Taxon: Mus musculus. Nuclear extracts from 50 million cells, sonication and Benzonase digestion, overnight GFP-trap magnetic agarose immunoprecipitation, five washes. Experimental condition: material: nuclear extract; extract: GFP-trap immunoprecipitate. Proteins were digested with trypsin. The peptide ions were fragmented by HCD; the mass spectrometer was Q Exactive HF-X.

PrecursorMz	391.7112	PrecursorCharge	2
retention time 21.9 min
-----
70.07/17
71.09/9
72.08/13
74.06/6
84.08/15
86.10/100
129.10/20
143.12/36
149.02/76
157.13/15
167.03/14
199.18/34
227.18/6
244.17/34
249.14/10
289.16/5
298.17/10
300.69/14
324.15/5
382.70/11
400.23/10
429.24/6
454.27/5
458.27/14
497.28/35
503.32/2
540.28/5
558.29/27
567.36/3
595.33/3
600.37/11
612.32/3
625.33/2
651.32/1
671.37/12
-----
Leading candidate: AVDPPGAR
Confidence in the match: 0.90
Modified residues: none | Monoisotopic mass: 781.4083 Da | Error: -0.5 ppm | Explained intensity: 21% | Bond coverage: 3 of 7 | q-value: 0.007 | Source protein: Lysine-specific demethylase 6B (Kdm6b, Q5NCY0) | Position in protein: 4-11 | Observed mass: 781.408 Da | Order taken from the database: A1-V2, P5-R8
Labelled peaks: y4 400.23, y5 497.28, y5^2+ 249.14, y6 612.32, a2 143.12, imm P 70.07, imm V 72.08